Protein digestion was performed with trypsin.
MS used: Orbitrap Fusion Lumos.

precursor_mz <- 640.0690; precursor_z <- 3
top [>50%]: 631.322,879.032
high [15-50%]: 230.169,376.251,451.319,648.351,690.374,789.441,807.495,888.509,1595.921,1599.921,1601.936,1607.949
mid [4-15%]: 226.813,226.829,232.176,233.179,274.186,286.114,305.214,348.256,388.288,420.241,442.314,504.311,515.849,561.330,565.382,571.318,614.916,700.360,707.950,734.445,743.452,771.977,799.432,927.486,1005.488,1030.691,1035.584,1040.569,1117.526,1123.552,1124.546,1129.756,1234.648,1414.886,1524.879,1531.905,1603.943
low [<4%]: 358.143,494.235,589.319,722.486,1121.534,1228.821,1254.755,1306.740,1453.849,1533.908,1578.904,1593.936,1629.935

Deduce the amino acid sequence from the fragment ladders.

The precursor at m/z 640.0690 with charge 3+ has a neutral mass of 1917.185 Da.

y ions in order from the C-terminus, measured from water plus a proton (19.018):
y1 451.319: +432.301 = K(+304.21)
y3 1030.691: +579.372 = a gap that could be F + K(+304.21)
y4 1129.756: +99.065 = V
y5 1228.821: +99.065 = V
y ion 1414.886: +186.065 = a gap that could be W, or A + D, or E + G
Step from the last y ion to MH+: 503.31 = a gap that could be A + Q, after taking off the terminal +304.21

b ladder, starting at 1.007 for a proton, read from the N-terminus:
b1 376.251: +375.244 = A with the terminal +304.21
b2 504.311: +128.060 = Q
b3 561.330: +57.019 = G
b4 690.374: +129.044 = E
b5 789.441: +99.067 = V
b6 888.509: +99.068 = V
b7 1035.584: +147.075 = F
Interval from the last b ion to the full peptide (MH+ less H2O): 864.60 = maybe K(+304.21) + K(+304.21)

Given the precursor mass, the b ion at 1035.584 and the y ion at 451.319 break bonds that are 432.30 apart: K(+304.21)

The match is (tmtpro)-AQGEVVFK(tmtpro)K(tmtpro) (calculated mass 1917.187 Da).

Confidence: 99%
Peak annotations: [(305.21, "tag ion"), (348.26, "a1"), (376.25, "b1"), (442.31, "y2^2"), (451.32, "y1"), (504.31, "b2"), (515.85, "y3^2"), (561.33, "b3"), (565.38, "y4^2"), (614.92, "y5^2"), (690.37, "b4"), (707.95, "y7^2"), (734.45, "b8^2"), (771.98, "y8^2"), (789.44, "b5"), (888.51, "b6"), (1030.69, "y3"), (1035.58, "b7"), (1129.76, "y4"), (1228.82, "y5"), (1414.89, "y7")]